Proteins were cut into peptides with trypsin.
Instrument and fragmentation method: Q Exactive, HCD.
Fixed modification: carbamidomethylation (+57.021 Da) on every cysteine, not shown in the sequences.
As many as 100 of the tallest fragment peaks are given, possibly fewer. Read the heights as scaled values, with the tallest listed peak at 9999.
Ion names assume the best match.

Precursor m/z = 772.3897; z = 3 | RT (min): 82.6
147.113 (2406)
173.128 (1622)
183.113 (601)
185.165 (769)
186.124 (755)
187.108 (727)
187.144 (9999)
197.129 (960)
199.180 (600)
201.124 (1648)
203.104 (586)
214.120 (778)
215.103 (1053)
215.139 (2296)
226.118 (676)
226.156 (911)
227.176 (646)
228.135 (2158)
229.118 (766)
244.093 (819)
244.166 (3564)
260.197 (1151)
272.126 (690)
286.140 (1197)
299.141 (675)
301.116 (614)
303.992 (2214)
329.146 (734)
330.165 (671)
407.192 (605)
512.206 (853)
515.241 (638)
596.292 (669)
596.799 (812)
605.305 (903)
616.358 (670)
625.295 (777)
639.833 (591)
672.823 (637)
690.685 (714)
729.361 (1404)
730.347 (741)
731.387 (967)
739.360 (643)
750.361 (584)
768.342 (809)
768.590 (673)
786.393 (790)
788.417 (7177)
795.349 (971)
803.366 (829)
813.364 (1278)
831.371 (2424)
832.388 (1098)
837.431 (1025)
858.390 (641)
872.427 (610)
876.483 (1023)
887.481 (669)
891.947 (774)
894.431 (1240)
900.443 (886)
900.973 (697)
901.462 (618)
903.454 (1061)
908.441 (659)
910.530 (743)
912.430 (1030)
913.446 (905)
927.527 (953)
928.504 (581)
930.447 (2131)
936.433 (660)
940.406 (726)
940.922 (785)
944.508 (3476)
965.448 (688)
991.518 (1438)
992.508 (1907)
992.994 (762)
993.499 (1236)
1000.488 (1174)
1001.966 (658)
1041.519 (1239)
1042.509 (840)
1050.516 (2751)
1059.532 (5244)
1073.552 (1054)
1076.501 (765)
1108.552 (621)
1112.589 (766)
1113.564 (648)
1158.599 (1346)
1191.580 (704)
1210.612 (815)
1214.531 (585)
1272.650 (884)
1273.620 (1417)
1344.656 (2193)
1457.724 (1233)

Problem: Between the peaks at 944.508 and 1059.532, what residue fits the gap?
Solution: It works out to 115.024, which fits aspartate (D) (residue mass 115.027).

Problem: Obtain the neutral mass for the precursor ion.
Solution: 2314.147 Da, i.e. (m/z − 1.00728) × 3.

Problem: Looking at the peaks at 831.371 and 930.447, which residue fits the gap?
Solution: A residue mass of 99.068, that of valine (V), matches the observed gap of 99.076.

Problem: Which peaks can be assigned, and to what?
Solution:
| m/z | ion |
|---|---|
| 147.113 | y1 |
| 260.197 | y2 |
| 616.358 | y5 |
| 731.387 | y6 |
| 788.417 | y7 |
| 887.481 | y8 |
| 944.508 | y9 |
| 1059.532 | y10 |
| 1158.599 | y11 |
| 1272.650 | y12 |
| 1108.552 | y21²⁺ |
| 201.124 | b2 |
| 831.371 | b8 |
| 930.447 | b9 |
| 1041.519 | y10-H2O |
| 1042.509 | y10-NH3 |
| 183.113 | b2-H2O |
| 813.364 | b8-H2O |
| 912.430 | b9-H2O |
| 173.128 | a2 |
| 214.120 | GVG internal |
| 272.126 | VDG internal |
| 286.140 | DGL internal |
| 301.116 | GDQ internal |
| 329.146 | NVD internal |

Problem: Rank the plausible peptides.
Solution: VTTEDDGLVLNVDGVGDQEVIK, firm, 99%

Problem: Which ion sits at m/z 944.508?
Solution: The ion observed at m/z 944.508 is y9. It represents the last 9 residues (GVGDQEVIK), charge 1+.

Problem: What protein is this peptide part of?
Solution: Putative E3 ubiquitin-protein ligase UBR7 (UBR7, A3KMX6), residues 204 to 225.

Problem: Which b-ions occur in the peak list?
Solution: b2, b8 and b9.